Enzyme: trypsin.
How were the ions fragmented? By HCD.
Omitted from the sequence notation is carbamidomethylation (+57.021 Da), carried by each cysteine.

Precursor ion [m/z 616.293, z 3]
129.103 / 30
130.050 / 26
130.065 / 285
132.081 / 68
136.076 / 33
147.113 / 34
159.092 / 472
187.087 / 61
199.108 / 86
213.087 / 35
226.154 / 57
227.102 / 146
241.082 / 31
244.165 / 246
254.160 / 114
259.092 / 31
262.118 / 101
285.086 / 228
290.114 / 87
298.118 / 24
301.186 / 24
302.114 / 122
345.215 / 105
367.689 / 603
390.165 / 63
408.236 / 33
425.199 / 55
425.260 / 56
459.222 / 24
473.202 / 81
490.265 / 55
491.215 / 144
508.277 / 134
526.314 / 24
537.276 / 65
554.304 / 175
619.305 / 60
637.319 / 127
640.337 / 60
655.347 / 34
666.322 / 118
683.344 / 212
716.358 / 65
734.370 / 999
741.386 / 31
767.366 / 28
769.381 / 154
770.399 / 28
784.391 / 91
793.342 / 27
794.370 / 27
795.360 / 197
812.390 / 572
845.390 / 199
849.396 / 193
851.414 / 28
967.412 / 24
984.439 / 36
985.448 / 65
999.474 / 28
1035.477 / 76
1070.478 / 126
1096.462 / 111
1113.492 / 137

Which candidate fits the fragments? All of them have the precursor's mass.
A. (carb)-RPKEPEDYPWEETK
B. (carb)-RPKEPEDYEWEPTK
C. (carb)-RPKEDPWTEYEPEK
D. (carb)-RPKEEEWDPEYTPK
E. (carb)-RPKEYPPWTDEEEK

D, (carb)-RPKEEEWDPEYTPK. The counts of b and y ions that match are 3 for A, 4 for B, 4 for C, 15 for D and 3 for E.

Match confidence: very strong
Assignments: [(734.370, "y6"), (367.689, "y6++"), (812.390, "b6"), (159.092, "W immonium"), (244.165, "y2"), (683.344, "b5"), (795.360, "b6-NH3"), (849.396, "y7"), (554.304, "b4"), (227.102, "PE internal"), (491.215, "PEYT internal"), (1113.492, "b8"), (508.277, "y4"), (637.319, "y5"), (302.114, "WD internal"), (666.322, "b5-NH3"), (1096.462, "b8-NH3"), (345.215, "y3"), (784.391, "a6"), (199.108, "TP internal"), (1035.477, "y8"), (537.276, "b4-NH3"), (716.358, "y6-H2O"), (390.165, "PEY internal"), (619.305, "y5-H2O"), (226.154, "y2-H2O"), (425.260, "b3"), (490.265, "y4-H2O"), (425.199, "y7++"), (213.087, "DP internal"), (655.347, "a5"), (147.113, "y1"), (136.076, "Y immonium"), (408.236, "b3-NH3"), (241.082, "EE-H2O internal"), (259.092, "EE internal"), (129.103, "y1-H2O"), (793.342, "b12-H2O++"), (794.370, "b6-H2O")]